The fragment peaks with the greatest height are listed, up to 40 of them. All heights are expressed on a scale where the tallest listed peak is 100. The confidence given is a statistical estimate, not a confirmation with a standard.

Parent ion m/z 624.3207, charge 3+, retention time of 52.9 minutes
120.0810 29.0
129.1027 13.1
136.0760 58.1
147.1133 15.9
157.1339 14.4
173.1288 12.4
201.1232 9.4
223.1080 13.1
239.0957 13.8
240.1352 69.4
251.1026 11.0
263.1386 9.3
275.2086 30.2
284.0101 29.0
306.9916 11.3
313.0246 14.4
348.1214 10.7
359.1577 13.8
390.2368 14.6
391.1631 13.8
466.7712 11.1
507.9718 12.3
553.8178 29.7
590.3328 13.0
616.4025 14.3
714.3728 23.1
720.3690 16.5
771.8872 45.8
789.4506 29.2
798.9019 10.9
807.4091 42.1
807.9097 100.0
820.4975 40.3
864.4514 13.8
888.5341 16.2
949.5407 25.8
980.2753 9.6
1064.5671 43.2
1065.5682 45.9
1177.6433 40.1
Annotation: y1 at 147.1133 | y2 at 275.2086 | y3 at 390.2368 | y5 at 616.4025 | y7 at 820.4975 | y8 at 949.5407 | y9 at 1064.5671 | y10 at 1177.6433 | y12^2 at 714.3728 | y13^2 at 771.8872 | y14^2 at 807.4091 | y1-H2O at 129.1027 | y14-NH3^2 at 798.9019 | b3-H2O at 240.1352 | internal-SL-CO at 173.1288 | internal-SL at 201.1232 | internal-SY-CO at 223.1080 | internal-SY at 251.1026 | imm F at 120.0810 | imm Y at 136.0760 | y9+i at 1065.5682
Best hit: GSLADSYLDEGFLLDKK (firm)
Mods: none
Calculated mass: 1869.9360 Da
Explained intensity: 61%
From protein: T-complex protein 1 subunit beta (CCT2, P78371)
Position in protein: 207-223
Protein's organism: Homo sapiens
Observed mass: 1869.940 Da
Order not shown by the fragments: G1-L3, S6-Y7, G11-F12

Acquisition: Origin (species): Homo sapiens. Fragmentation by HCD.